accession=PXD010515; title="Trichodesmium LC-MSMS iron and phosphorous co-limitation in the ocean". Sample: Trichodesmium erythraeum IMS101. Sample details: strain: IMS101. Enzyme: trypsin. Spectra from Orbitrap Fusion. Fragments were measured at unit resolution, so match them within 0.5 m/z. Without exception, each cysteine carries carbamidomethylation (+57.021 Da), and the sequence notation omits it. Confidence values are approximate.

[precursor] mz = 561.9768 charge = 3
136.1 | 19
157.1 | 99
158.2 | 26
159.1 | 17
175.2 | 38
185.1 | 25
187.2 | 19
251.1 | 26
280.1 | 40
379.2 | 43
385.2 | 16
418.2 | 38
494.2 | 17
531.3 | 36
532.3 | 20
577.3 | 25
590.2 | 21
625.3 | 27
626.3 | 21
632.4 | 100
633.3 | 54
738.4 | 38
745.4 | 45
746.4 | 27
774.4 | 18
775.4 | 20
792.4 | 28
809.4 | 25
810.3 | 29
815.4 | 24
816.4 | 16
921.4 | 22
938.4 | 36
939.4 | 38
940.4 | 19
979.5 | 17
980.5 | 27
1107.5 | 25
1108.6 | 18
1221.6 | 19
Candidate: AIAAHLQSFITLQDR
ID confidence: 99%
Modifications: none
Calculated monoisotopic mass: 1682.9104 Da
Precursor mass error: -1.1 ppm
Bond coverage: 9 of 14
From protein: AMP-dependent synthetase and ligase (Tery_3181, Q10ZL8)
Residues: 48-62
Species: Trichodesmium erythraeum
Neutral mass: 1682.909 Da
Peaks accounted for:
ion	m/z
y5	632.4
a2	157.1
y5 13C	633.3
y6	745.4
y3	418.2
b9	939.4
y1	175.2
y4	531.3
b8	792.4
y6 13C	746.4
b12-NH3(2+) or b12-H2O(2+)	625.3
b6 or b11(2+)	577.3
b2	185.1
y9	1107.5
b8-NH3	775.4
b9 13C	940.4
b8-H2O	774.4
y9 13C	1108.6
y8	979.5